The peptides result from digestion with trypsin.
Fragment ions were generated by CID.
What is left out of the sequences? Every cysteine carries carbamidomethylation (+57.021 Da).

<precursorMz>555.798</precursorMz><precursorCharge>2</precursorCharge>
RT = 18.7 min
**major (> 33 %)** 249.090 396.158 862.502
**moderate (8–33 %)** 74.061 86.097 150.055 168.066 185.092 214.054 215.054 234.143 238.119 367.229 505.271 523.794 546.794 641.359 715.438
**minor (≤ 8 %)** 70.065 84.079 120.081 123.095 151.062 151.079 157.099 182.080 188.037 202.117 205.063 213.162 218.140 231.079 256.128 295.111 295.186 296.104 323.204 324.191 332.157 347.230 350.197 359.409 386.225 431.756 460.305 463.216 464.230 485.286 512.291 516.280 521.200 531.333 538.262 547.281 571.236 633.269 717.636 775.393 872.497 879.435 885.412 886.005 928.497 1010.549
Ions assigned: y2+ +SK = 234.143, y3+ +I = 347.230, y4+ +I = 460.305, y7+ +PSA = 715.438, y8+ +F = 862.502, y8++ = 431.756, y9++ +M[Oxidation] = 505.271, b2+ +TM[Oxidation] = 249.090, b3+ +F = 396.158, b2-CH4SO+ = 185.092, b2-H2O+ = 231.079, b3-CH4SO+ = 332.157, b6-H2O+ = 633.269, a1+ = 74.061, precursor-CH4SO++ = 523.794, precursor-H2O++ = 546.794, precursor-NH3++ = 547.281, internal-PSA-H2O = 238.119, internal-PSA = 256.128, internal-M[Oxidation]F = 295.111, immonium P = 70.065, immonium L/I = 86.097, immonium F = 120.081
Sequence: TM[Oxidation]FPSAIISK, probability 0.99
Modifications: oxidation on M2 | Calculated mass: 1109.5791 Da | Share of listed intensity explained: 61% | Cleavages seen: 6 of 9 | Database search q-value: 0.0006 | Residues the ladder does not order: P4-A6, S9-K10